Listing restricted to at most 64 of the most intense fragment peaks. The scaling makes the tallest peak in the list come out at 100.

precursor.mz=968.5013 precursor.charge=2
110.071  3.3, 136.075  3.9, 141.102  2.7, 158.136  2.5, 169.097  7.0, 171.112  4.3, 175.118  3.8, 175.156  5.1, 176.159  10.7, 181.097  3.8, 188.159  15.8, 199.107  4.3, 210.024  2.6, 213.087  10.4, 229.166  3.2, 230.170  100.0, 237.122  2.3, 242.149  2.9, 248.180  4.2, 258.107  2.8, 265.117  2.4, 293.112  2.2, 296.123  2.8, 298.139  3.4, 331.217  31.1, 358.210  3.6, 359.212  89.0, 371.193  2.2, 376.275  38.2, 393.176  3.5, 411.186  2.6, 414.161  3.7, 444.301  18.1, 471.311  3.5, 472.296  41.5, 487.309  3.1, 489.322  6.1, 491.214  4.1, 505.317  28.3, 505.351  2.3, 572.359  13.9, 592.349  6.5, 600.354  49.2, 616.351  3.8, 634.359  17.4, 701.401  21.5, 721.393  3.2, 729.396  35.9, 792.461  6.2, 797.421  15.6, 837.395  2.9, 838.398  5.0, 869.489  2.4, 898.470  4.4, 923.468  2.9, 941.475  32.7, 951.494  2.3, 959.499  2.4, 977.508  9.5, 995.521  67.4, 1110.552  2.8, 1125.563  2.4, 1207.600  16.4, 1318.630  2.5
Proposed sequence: [+229.1629]-EIQEPDPTYEEK[+229.1629]
Match confidence: firm, 99%
Formula: C80[13C]8H136N16[15N]2O30 | Monoisotopic mass: 1934.9879 Da | Precursor error: +0.1 ppm | Backbone bonds with an ion: 11 of 11 | Protein: SWI/SNF-related matrix-associated actin-dependent regulator of chromatin subfamily A member 5 (SMARCA5, O60264) | Position in protein: 72-83 | Organism: Homo sapiens | Measured neutral mass: 1934.988 Da | Order not fixed by the main ion series: none
Labelled peaks:
136.075: imm. Y
171.112: int(PT-28)
181.097: int(PT-18)
199.107: int(PT)
213.087: int(PD)
230.170: tag ion
237.122: int(TY-28)
242.149: int(IQ)
258.107: int(QE)
265.117: int(TY)
293.112: int(YE)
331.217: a1
359.212: b1
371.193: int(IQE)
376.275: y1
411.186: int(PDPT)
444.301: a2
472.296: b2
487.309: y2-18
491.214: int(PTYE)
505.317: y2
572.359: a3
600.354: b3
616.351: y3-18
634.359: y3
701.401: a4
729.396: b4
797.421: y4
898.470: y5
923.468: b6-18
941.475: b6
959.499: parent-18^2+
977.508: y6-18
995.521: y6
1110.552: y7
1207.600: y8
1318.630: y9-18

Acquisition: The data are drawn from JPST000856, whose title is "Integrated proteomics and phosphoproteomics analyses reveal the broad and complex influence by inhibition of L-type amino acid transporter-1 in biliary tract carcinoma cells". In terms of species, the sample is from Homo sapiens. Recorded for this sample: strain: KKU-213; material: biliary tract cancer cells; extract: whole proteome. Proteolytic enzyme: trypsin. The instrument was Q Exactive.